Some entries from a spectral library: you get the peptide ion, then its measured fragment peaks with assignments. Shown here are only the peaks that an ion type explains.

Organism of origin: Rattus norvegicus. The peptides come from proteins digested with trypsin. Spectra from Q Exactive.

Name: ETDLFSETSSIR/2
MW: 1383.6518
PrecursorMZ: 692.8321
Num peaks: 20
120.081 29 imm F
173.128 19 internal-SI-CO
175.118 33 y1
201.122 30 internal-SI
203.103 11 a2
213.088 19 b2-H2O
229.118 8 internal-DL
231.096 10 b2
328.112 30 b3-H2O
346.126 30 b3
441.194 11 b4-H2O
462.265 12 y4
520.276 10 y9++
563.316 32 y5
761.364 10 y7-H2O
779.379 100 y7
908.455 11 y8-H2O
926.459 87 y8
1039.525 16 y9
1154.572 18 y10
Assignment confidence: near certain

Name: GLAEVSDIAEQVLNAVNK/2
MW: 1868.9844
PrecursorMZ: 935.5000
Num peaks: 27
129.102 33 y1-H2O
143.118 32 a2
147.113 29 y1
171.112 67 b2
201.087 79 internal-AE
201.125 19 internal-EV-CO
228.132 16 internal-QV
229.119 24 internal-EV
242.149 82 b3
261.156 52 y2
300.153 58 internal-AEV
343.197 35 y3-NH3
357.180 17 internal-EQV
360.222 29 y3
371.194 71 b4
431.262 29 y4
470.257 32 b5
545.306 59 y5
658.391 55 y6
757.457 21 y7
885.520 18 y8
1014.549 49 y9
1085.579 81 y10
1198.670 19 y11
1313.706 30 y12
1400.734 100 y13
1499.804 23 y14
Assignment confidence: near certain

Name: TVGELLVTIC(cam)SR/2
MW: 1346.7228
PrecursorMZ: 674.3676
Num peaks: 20
173.128 100 a2
175.118 23 y1
187.070 12 internal-GE
197.128 9 internal-TI-H2O
199.180 12 internal-LL-CO
201.122 37 b2
215.139 9 internal-TI
227.173 9 internal-LL
258.143 12 b3
286.140 7 internal-VGE
300.152 18 internal-GEL
387.189 10 b4
422.181 10 y3
482.258 9 b5-H2O
535.264 10 y4
636.313 46 y5
735.383 57 y6
848.474 42 y7
961.536 25 y8
1147.602 52 y10
Assignment confidence: near certain

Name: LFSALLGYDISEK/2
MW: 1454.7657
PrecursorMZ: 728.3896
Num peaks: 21
120.080 100 imm F
129.103 21 y1-H2O
136.075 15 imm Y
147.113 17 y1
185.129 13 internal-AL
233.164 70 a2
261.161 31 b2
272.158 24 internal-SAL
330.181 29 b3-H2O
336.118 16 internal-GYD
348.190 16 b3
363.186 36 y3
401.222 19 b4-H2O
419.228 16 b4
476.275 21 y4
591.297 15 y5
754.359 11 y6
811.379 79 y7
924.460 50 y8
1037.557 17 y9
1195.605 32 y11
Assignment confidence: near certain

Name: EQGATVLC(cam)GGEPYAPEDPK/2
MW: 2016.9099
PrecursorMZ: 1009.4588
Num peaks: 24
129.065 9 internal-GA
129.102 13 y1-H2O
147.113 10 y1
226.155 10 y2-H2O
230.112 11 a2
240.097 23 b2-H2O
244.164 89 y2
258.109 9 b2
297.118 44 b3-H2O
315.131 11 b3
332.159 17 internal-PYA
342.129 25 internal-PED
368.153 14 b4-H2O
469.204 22 b5-H2O
568.270 21 b6-H2O
585.287 100 y5
586.283 33 b6
656.327 24 y6
673.286 47 internal-PYAPED
916.437 43 b9
1159.528 21 y11
1319.545 22 y12
1432.656 21 y13
1433.640 15 b14
Assignment confidence: near certain